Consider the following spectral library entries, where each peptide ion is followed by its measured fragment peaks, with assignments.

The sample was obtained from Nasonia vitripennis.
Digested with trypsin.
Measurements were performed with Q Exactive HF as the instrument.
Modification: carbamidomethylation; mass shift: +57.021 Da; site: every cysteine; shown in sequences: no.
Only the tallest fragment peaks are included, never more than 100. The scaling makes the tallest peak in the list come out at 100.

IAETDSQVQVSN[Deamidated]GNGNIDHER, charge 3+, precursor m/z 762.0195
{157.1333, 71} (a2);
{175.1187, 17} (y1);
{185.1282, 89} (b2);
{200.1386, 9} (int. QV-CO);
{201.0862, 15} (int. AE);
{216.0987, 16} (int. SQ);
{228.1335, 23} (int. QV);
{234.1438, 26};
{304.1608, 9} (y2);
{314.1709, 17} (b3);
{315.1666, 11} (int. SQV);
{331.1239, 9} (int. DSQ);
{332.1641, 9};
{333.2119, 28};
{385.2202, 16};
{414.1614, 10};
{430.1915, 9} (int. DSQV);
{432.1704, 11} (int. TDSQ);
{441.2194, 42} (y3);
{448.2383, 16};
{506.2320, 13} (y9++);
{530.2428, 13} (b5);
{531.2401, 14};
{542.3065, 30};
{556.2493, 28} (y4);
{561.2152, 10};
{563.7468, 18} (y10++);
{585.3007, 18};
{598.7526, 8} (y11-NH3++);
{599.3220, 30};
{607.2629, 29} (y11++);
{642.2727, 16};
{650.9827, 10};
{651.3201, 15} (y5-H2O);
{656.7955, 19} (y12++);
{657.3058, 17};
{659.2975, 8};
{669.3315, 11} (y5);
{675.0060, 10};
{684.0049, 17};
{698.3843, 24};
{711.8187, 15} (y13-H2O++);
{712.3132, 24} (y13-NH3++);
{713.0167, 13};
{713.3406, 20};
{720.8274, 20} (y13++);
{728.8613, 22};
{731.3169, 11};
{745.3406, 15} (b7);
{755.7159, 26};
{756.0503, 48};
{770.3533, 25} (y14++);
{784.3796, 8};
{793.3849, 11};
{826.3845, 11} (b8-H2O);
{827.4243, 46};
{834.8872, 9};
{840.3919, 35} (y7);
{842.9177, 8};
{844.4067, 10} (b8);
{850.4296, 11};
{869.3932, 12} (y16-NH3++);
{877.9069, 23} (y16++);
{918.4460, 23};
{935.4158, 22} (y17++);
{949.9615, 8};
{954.4420, 11} (y8);
{955.5328, 25};
{956.4680, 26};
{958.4540, 9};
{972.4643, 9} (b9);
{975.9725, 27};
{976.4695, 41};
{977.4506, 17};
{977.9313, 9};
{985.9462, 34} (y18++);
{1011.4612, 53} (y9);
{1017.5018, 10};
{1025.5043, 22};
{1041.4556, 13} (y19-H2O++);
{1041.9524, 18} (y19-NH3++);
{1050.4686, 25} (y19++);
{1050.9689, 35} (y19++ 13C);
{1069.0066, 9};
{1077.4865, 18};
{1085.5148, 16};
{1085.9783, 34} (y20++);
{1087.5020, 12};
{1088.5338, 11};
{1126.4834, 59} (y10);
{1191.5333, 14};
{1196.4961, 12} (y11-NH3);
{1200.5406, 44};
{1213.5170, 100} (y11);
{1312.5869, 42} (y12);
{1328.6392, 9};
{1423.6396, 16};
{1424.6219, 12};
{1440.6405, 29} (y13);
{1539.7070, 15} (y14)
Confidence: near certain

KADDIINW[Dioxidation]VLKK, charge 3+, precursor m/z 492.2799
{110.0716, 3};
{120.0808, 20};
{129.1021, 100} (y1-H2O);
{130.0651, 3};
{130.0862, 15} (y1-NH3);
{131.0819, 3};
{136.0758, 12};
{143.1175, 7};
{146.0602, 8};
{147.1126, 27} (y1);
{155.1174, 3};
{157.1337, 9};
{171.1125, 3};
{173.1286, 9};
{174.0547, 15};
{175.1190, 9};
{183.1127, 2} (b2-NH3);
{185.1287, 6};
{185.1644, 15} (int. VL-CO);
{186.1277, 9};
{187.0717, 3} (int. AD);
{191.0815, 3};
{198.1594, 3};
{199.1805, 7};
{201.0652, 13};
{201.1233, 10};
{202.0497, 5};
{203.1544, 3};
{213.1599, 4} (int. VL);
{228.1352, 6} (int. IN);
{231.1481, 12};
{233.1649, 6};
{242.1859, 16} (int. LK);
{245.1294, 7};
{249.6306, 3};
{255.1138, 6};
{257.1965, 4} (y2-H2O);
{258.1442, 3};
{262.1559, 9};
{275.2080, 24} (y2);
{298.1404, 3} (b3-NH3);
{300.1336, 3};
{302.0984, 11} (int. ADD);
{315.1674, 13} (b3);
{328.2028, 3};
{333.1162, 11} (int. NW[Dioxidation]);
{335.6973, 2};
{344.1464, 3} (int. DDI);
{355.2121, 4};
{364.2015, 2};
{373.2229, 7};
{375.2006, 2};
{384.1869, 19};
{387.1886, 9};
{388.2909, 26} (y3);
{403.2299, 7};
{410.2393, 6} (y6++);
{412.1820, 17} (b4-H2O);
{413.1645, 16} (b4-NH3);
{415.1820, 8} (int. ADDI);
{430.1921, 29} (b4);
{432.1895, 11} (int. NW[Dioxidation]V);
{457.2529, 3};
{474.2864, 10};
{475.2697, 21};
{486.6054, 9} (p-NH3+++);
{487.2819, 3};
{487.3599, 24} (y4);
{490.2269, 2};
{498.2557, 7};
{515.2814, 16} (a5);
{516.3110, 3};
{520.2920, 3};
{525.2646, 12} (b5-H2O);
{526.2482, 18} (b5-NH3);
{535.2838, 3};
{543.2770, 71} (b5);
{545.2736, 3} (int. INW[Dioxidation]V);
{596.3813, 10};
{628.3659, 8} (a6);
{638.3525, 9} (y10++);
{639.3408, 7};
{656.3597, 22} (b6);
{663.3816, 7};
{673.8702, 7} (y11++);
{674.3714, 8} (y11++ 13C);
{687.4200, 7};
{688.4110, 6};
{705.4277, 9} (y5);
{753.3851, 3};
{770.4107, 8} (b7);
{771.4005, 13};
{787.4327, 8};
{797.4297, 7};
{801.4684, 3};
{802.4461, 11} (y6-NH3);
{819.4689, 31} (y6);
{884.4850, 2};
{932.5422, 10};
{933.5681, 3}
Confidence: very likely

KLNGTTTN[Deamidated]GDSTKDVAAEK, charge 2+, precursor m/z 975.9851
{347.1904, 20} (y3);
{418.2254, 27} (y4);
{517.2958, 19} (y5);
{716.3950, 16} (b7);
{831.4091, 66} (b8);
{855.3809, 17} (y17++);
{911.9458, 16} (y18++);
{912.4366, 23};
{958.4595, 16};
{966.9812, 100} (p-H2O++);
{967.9622, 68};
{1003.4741, 18} (b10);
{1120.5421, 44} (y11);
{1235.5695, 17} (y12);
{1336.6232, 20} (y13)
Confidence: near certain